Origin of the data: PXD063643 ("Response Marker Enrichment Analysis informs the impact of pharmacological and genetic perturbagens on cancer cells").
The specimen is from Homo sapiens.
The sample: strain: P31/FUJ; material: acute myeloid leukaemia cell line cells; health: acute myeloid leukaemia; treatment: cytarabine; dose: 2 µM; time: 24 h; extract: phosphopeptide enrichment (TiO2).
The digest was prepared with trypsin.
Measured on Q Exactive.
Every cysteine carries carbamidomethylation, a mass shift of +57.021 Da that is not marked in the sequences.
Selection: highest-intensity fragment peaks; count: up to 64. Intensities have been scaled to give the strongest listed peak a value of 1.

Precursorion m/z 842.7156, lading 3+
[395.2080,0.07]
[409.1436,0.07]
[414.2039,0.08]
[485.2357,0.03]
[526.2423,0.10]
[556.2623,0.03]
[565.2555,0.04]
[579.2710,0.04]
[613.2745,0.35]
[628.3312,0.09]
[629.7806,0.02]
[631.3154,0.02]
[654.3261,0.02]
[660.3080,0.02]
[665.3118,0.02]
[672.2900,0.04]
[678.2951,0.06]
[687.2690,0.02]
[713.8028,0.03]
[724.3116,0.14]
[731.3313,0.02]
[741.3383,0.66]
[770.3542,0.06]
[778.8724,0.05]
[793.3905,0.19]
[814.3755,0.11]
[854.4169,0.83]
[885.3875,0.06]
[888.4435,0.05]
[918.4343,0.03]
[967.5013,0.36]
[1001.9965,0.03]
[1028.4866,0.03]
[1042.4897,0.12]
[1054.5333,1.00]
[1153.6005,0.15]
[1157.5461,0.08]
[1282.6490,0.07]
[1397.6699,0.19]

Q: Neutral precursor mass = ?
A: 2525.125 Da; that is (m/z − 1.00728) times 3.

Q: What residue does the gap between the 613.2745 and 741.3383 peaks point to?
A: Between the peaks lies a gap of 128.0638, matching glutamine (Q), for which the residue mass is 128.0586.

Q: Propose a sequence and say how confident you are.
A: ENNS(+79.97)PEHLKDEVSIIQSMGYR
Confidence in the match: 99%

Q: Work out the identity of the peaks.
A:
y4	526.24
y5	613.27
b11(2+)	687.27
y6-NH3	724.31
b13-H3PO4(2+)	731.33
y6	741.34
y7	854.42
y8	967.50
y9	1054.53
y10	1153.60
y11	1282.65
y12	1397.67

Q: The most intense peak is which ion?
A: The signal at m/z 1054.5333 is annotated y9: the last 9 residues (SIIQSMGYR), charge 1+.

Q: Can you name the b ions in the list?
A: b11.

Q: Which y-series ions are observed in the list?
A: y4, y5, y6, y7, y8, y9, y10, y11 and y12.

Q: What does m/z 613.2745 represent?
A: Peak at m/z 613.2745, assigned y5: the last 5 residues (SMGYR), charge 1+.